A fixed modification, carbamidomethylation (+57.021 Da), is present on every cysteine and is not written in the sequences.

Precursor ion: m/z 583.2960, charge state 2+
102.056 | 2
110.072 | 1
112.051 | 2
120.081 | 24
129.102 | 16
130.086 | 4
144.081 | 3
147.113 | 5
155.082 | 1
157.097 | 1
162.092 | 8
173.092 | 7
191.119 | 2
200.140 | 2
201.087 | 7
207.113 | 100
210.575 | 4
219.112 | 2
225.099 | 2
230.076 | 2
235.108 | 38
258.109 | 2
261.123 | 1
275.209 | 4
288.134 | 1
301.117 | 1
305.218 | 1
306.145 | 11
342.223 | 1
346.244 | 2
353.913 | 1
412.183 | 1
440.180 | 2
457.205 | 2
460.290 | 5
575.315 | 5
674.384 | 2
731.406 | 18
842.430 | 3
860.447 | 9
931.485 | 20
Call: SFAEGVDNAKK
Assignment confidence: almost certain
Next best: none
Elemental formula: C50H80N14O18
Intensity explained: 90%
Cleavages seen: 9 of 10
Source protein: Phasin (phaP1, Q0KBV4)
Protein positions: 44-54
Organism: Cupriavidus necator
Cleavage: one end was not made by the enzyme
Order not fixed by the main ion series: S1-F2
Peak annotations: 102.06 -> Imm-E; 120.08 -> Imm-F; 129.10 -> y1-H2O; 130.09 -> y1-NH3; 147.11 -> y1; 157.10 -> internal-GV; 173.09 -> internal-AE-CO; 191.12 -> internal-FA-CO; 200.14 -> internal-AK; 201.09 -> internal-AE; 207.11 -> a2; 219.11 -> internal-FA; 230.08 -> internal-DN; 235.11 -> b2; 258.11 -> internal-AEG; 275.21 -> y2; 288.13 -> b3-H2O; 301.12 -> internal-DNA; 306.15 -> b3; 346.24 -> y3; 460.29 -> y4; 575.32 -> y5; 674.38 -> y6; 731.41 -> y7; 842.43 -> y8-H2O; 860.45 -> y8; 931.49 -> y9

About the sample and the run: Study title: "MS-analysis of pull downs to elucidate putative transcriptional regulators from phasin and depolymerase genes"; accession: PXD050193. Species sampled: Cupriavidus necator H16. Sample details: strain: Re2058/pCB113 (derived from H16); material: promoter pull-down eluate from crude protein extract; medium: mineral salts medium with canola oil and urea; treatment: promoter DNA pull-down. Digestion enzyme: trypsin. Measured on Q Exactive HF. The peak lists were processed by MaxQuant, which moves fragments of known charge to their 1+ m/z.